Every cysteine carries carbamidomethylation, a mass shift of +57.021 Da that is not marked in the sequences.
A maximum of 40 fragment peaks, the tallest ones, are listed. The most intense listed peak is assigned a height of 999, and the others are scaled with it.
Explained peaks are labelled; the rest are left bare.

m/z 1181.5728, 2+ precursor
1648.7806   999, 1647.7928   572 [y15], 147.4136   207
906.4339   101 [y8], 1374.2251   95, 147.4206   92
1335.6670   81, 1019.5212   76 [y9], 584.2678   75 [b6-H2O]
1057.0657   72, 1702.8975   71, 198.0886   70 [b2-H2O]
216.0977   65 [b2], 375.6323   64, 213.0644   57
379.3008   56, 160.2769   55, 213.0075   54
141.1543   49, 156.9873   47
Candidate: NTITDGLPTDDSILSNSESLNR
Confidence: toss-up, 60%
Runners-up: other (toss-up, 40%)
Neutral mass: 2361.131 Da

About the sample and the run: Species in the dataset: Spodoptera frugiperda and Trichoplusia ni. Recorded for this sample: strain: High Five; material: cells; extract: tryptic peptides, high pH reversed-phase prefractionated; method: MaxQuant Andromeda peak list, HCD FTMS. Proteolytic enzyme: trypsin. Fragment peaks have been charge-reduced to 1+ wherever their charge could be determined.